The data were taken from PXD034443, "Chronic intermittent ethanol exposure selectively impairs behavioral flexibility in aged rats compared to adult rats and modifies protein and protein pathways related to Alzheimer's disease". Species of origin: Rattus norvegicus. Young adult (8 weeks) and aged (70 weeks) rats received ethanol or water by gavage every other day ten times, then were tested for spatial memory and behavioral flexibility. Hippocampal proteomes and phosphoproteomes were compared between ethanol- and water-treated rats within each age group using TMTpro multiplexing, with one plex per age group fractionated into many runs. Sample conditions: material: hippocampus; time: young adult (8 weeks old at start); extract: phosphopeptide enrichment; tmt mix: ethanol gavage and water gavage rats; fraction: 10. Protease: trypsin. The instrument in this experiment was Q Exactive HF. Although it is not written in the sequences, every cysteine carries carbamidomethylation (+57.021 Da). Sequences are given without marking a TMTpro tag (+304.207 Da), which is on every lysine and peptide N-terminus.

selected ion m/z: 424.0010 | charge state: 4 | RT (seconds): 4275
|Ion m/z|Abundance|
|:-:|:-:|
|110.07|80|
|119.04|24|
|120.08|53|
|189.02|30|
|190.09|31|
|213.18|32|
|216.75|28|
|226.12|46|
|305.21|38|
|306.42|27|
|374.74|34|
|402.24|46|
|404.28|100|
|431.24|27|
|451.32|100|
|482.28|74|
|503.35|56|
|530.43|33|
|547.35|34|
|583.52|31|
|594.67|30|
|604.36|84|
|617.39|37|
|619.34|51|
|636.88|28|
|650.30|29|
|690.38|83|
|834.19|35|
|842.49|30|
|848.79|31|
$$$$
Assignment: VVNVSSLAHHLGR (prob. 99%)
Precursor mass error: -0.4 ppm
Explained intensity: 41%
Cleavages seen: 7 of 12
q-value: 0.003
Fragment annotation:
110.07 → Imm-H
305.21 → cleaved tag
402.24 → y7^2
404.28 → b1
482.28 → y4
503.35 → b2
617.39 → b3
619.34 → y5
690.38 → y6